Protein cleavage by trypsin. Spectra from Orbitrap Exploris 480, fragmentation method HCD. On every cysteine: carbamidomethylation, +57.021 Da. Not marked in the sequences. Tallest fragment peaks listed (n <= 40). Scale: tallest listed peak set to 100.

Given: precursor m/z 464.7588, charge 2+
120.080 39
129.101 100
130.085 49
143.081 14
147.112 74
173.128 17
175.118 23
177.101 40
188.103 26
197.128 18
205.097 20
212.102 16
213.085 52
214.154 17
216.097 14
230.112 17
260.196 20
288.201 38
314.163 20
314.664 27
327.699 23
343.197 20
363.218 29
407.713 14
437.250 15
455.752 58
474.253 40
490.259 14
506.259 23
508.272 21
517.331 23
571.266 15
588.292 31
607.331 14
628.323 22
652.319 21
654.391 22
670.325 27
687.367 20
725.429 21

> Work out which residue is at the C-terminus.
Lysine (K).

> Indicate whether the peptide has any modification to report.
The answer is no.

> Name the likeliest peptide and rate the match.
QLVNPTEK
Match confidence: 99%

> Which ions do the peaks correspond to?
y1-H2O = 129.101, y1-NH3 = 130.085, y1 = 147.112, a2 = 214.154, b4-H2O = 437.250, precursor-H2O++ = 455.752, y4 = 474.253, y5-NH3 = 571.266, y5 = 588.292, y6 = 687.367

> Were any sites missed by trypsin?
The peptide contains none.